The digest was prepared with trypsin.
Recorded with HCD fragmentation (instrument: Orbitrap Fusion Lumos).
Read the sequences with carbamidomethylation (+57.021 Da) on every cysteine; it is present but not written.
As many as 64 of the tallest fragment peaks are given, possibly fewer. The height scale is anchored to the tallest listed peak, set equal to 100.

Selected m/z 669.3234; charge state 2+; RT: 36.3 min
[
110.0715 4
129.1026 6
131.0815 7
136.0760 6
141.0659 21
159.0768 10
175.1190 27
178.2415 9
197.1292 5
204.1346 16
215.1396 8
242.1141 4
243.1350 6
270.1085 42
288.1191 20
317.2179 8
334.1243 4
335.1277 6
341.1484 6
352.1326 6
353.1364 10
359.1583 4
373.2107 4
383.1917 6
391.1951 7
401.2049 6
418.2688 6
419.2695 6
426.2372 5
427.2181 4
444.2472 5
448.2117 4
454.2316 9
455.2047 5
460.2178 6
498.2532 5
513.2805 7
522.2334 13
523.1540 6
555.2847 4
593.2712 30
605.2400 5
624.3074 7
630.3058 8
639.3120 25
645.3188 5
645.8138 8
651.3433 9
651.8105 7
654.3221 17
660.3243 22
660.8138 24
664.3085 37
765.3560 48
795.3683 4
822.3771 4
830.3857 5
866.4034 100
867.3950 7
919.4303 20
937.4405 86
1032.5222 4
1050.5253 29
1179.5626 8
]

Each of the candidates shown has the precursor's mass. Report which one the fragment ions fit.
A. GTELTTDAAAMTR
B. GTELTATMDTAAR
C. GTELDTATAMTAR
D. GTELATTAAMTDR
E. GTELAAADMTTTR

D fits best.

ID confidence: 0.99
Fragment ions: 175.12 y1 | 391.20 y3 | 522.23 y4 | 593.27 y5 | 664.31 y6 | 765.36 y7 | 866.40 y8 | 937.44 y9 | 1050.53 y10 | 1179.56 y11 | 159.08 b2 | 288.12 b3 | 401.20 b4 | 919.43 y9-18 | 460.22 y9-18^2 | 1032.52 y10-18 | 141.07 b2-18 | 270.11 b3-18 | 383.19 b4-18 | 454.23 b5-18 | 131.08 a2 | 373.21 a4 | 660.81 parent-17^2 | 215.14 int. EL-28 | 243.14 int. EL